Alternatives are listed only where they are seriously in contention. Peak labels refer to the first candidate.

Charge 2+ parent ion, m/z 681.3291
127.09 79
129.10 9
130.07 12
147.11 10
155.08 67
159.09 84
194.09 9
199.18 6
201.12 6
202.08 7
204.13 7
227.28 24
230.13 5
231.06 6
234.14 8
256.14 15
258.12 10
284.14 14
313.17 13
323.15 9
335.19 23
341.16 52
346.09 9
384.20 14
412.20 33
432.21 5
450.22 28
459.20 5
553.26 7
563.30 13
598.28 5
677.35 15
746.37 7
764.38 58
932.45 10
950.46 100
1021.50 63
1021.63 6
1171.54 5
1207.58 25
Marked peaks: 147.11 is y1 +K | 234.14 is y2 +S | 335.19 is y3 +T | 450.22 is y4 +D | 563.30 is y5 +I | 677.35 is y6 +N | 764.38 is y7 +S | 950.46 is y8 +W | 1021.50 is y9 +A | 1207.58 is y10 +W | 155.08 is b2 +GP | 341.16 is b3 +W | 412.20 is b4 +A | 598.28 is b5 +W | 129.10 is y1-H2O | 432.21 is y4-H2O | 746.37 is y7-H2O | 932.45 is y8-H2O | 323.15 is b3-H2O | 127.09 is a2 | 313.17 is a3 | 384.20 is a4 | 202.08 is int SN | 230.13 is int WA-CO | 256.14 is int PW-CO | 258.12 is int WA | 284.14 is int PW | 459.20 is int AWSN | 159.09 is Imm-W
Peptide: GPWAWSNIDTSK [confident]
Error: +1.8 ppm
Backbone bonds with an ion: 10 of 11
Observed mass: 1360.644 Da

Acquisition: Proteolysis: trypsin. The method of fragmentation was HCD.